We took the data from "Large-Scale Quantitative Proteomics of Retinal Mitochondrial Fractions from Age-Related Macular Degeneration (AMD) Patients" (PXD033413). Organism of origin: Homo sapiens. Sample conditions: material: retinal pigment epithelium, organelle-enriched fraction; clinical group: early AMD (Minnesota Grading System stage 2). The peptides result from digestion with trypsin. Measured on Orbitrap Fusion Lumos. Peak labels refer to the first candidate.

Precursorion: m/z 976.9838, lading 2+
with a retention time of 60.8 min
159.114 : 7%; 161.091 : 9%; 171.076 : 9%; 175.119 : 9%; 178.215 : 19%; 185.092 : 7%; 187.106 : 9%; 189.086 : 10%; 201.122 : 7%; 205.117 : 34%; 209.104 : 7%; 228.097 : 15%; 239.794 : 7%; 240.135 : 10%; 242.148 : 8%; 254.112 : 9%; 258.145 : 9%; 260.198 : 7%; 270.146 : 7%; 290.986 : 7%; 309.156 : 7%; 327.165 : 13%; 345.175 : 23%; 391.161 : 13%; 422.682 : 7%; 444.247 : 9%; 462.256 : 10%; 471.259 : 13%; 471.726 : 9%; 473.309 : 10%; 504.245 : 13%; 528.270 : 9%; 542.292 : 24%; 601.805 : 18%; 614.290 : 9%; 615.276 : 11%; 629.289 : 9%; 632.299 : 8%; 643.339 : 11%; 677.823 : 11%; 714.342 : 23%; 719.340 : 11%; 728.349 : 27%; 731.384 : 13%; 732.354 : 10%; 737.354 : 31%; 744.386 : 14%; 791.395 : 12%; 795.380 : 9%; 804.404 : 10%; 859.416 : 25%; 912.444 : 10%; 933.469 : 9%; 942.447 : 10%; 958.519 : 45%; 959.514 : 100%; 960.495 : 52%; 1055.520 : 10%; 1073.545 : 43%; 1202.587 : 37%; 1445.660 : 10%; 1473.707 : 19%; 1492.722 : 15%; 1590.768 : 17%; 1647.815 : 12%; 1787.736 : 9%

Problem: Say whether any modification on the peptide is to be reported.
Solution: Modifications to report: none.

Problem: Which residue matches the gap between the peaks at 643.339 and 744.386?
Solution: The gap amounts to 101.047; the matching residue is threonine (T) at residue mass 101.048.

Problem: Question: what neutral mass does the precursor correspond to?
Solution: (m/z − 1.00728) × 2 = 1951.953 Da.

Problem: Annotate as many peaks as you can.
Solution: 205.117 (y2), 462.256 (y5), 258.145 (b2), 471.259 (b4), 542.292 (b5), 643.339 (b6), 744.386 (b7), 859.416 (b8), 1073.545 (b10), 1202.587 (b11), 601.805 (b11++), 1590.768 (b15), 1647.815 (b16), 187.106 (y2-H2O), 345.175 (y4-H2O), 444.247 (y5-H2O), 240.135 (b2-H2O), 942.447 (b9-H2O), 471.726 (b9-H2O++), 1055.520 (b10-H2O), 528.270 (b10-H2O++), 1473.707 (b14-H2O), 737.354 (b14-H2O++)

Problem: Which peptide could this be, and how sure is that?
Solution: KENVATTDTLESTTVGTSV
Probability: 0.99
Runners-up: n/a